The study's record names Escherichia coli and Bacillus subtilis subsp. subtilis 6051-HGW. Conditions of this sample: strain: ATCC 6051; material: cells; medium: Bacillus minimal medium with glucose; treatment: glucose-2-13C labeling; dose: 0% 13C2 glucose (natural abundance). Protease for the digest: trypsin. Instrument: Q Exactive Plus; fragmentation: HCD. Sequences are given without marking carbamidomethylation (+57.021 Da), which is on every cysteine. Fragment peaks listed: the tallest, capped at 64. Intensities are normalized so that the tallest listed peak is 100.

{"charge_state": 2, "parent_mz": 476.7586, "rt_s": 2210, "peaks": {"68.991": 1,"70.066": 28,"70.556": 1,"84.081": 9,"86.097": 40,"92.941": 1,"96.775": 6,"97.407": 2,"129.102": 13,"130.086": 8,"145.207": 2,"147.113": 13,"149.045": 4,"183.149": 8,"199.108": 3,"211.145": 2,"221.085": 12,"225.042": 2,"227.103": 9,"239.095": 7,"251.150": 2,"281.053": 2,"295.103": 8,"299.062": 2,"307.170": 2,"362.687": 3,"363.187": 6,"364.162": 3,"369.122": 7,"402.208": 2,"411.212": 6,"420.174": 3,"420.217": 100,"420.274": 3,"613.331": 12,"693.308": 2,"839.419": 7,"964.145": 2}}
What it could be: {"LPEHLSEK": 0.90}
Calculated mass: 951.5025 Da | Backbone bonds with an ion: 5 of 7 | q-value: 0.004 | Taxon: Bacillus subtilis | Observed mass: 951.503 Da
Fragment matches:
70.066	immonium P
84.081	immonium K-NH3
86.097	immonium L/I
129.102	y1-H2O
130.086	y1-NH3
147.113	y1
183.149	a2
199.108	PE-CO internal
211.145	b2
227.103	PE internal
251.150	HL internal
307.170	y5²⁺
362.687	y6-H2O²⁺
363.187	y3
364.162	PEH internal
411.212	y7-H2O²⁺
420.217	y7²⁺
613.331	y5
839.419	y7